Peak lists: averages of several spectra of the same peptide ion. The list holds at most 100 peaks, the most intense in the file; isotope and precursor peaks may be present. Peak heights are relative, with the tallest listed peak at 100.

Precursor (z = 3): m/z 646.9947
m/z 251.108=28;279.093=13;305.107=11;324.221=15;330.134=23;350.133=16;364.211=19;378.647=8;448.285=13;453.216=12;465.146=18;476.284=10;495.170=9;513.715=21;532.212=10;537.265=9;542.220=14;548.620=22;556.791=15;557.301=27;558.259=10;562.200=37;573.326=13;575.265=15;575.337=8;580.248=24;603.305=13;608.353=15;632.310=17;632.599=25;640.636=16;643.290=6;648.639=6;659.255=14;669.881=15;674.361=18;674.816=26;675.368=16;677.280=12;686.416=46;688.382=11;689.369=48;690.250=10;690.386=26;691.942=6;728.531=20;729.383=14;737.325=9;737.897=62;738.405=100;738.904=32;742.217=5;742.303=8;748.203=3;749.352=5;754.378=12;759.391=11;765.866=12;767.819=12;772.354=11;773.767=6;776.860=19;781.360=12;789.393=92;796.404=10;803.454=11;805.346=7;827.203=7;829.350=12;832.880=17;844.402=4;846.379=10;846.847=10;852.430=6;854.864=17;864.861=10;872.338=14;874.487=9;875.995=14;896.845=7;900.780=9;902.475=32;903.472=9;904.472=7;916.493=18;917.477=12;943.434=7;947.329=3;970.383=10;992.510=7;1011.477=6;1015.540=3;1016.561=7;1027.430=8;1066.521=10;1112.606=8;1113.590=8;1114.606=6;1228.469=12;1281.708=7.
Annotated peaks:
y6 674.361
y7 +D 789.393
y8 +I 902.475
y9 +L 1015.540
y10 +P 1112.606
y10++ 556.791
y13++ +PPA 689.369
y14++ +P 737.897
b2 +DY 279.093
b3 +A 350.133
b4 +D 465.146
b5 +P 562.200
b6 +P 659.255
y7-NH3 772.354
y12-NH3++ 632.310
y14-NH3++ 729.383
a2 251.108
int(PLI) 324.221
int(PPAPL) 476.284
int(PPPAPL) 573.326
y6 isotope 675.368
y14++ isotope 738.405
y14++ 2nd isotope 738.904
y8 isotope 903.472
y8 2nd isotope 904.472
Top candidate: DYADPPPAPLIDIDELGK (99%)
Modified residues: none | Molecular formula: C88H135N19O30 | Share of listed intensity explained: 41% | Bonds covered: 10 of 17

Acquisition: The sample derives from Zea mays. Fragmentation | CID.